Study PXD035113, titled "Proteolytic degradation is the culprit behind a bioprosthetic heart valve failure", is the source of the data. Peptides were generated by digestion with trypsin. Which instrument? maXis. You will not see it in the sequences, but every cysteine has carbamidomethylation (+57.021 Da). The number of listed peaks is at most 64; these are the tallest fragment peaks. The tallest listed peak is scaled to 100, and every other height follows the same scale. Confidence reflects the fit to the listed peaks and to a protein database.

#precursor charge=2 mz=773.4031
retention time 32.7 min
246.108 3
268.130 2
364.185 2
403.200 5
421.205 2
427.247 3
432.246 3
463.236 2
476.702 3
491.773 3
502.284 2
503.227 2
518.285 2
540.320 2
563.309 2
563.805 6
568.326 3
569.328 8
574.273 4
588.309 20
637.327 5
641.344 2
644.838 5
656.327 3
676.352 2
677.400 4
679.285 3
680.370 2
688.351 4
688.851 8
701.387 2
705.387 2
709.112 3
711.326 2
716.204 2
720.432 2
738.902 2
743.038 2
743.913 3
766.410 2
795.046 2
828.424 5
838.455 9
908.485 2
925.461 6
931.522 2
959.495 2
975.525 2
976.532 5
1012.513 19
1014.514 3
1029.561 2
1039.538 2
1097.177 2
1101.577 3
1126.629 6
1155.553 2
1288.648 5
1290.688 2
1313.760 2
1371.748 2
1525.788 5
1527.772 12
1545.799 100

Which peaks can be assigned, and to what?
* 588.309 = y(5)
* 701.387 = y(6) +I
* 838.455 = y(7) +H
* 1012.513 = y(9) +SS
* 563.309 = y(10)(2+) +L
* 1288.648 = y(11) +Y
* 644.838 = y(11)(2+)
* 688.351 = y(12)(2+) +S
* 421.205 = b(4)
* 403.200 = b(4)-H2O
* 1545.799 = prec
* 364.185 = internal LSY

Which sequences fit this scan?
GLSYLSSHIANVER (99%)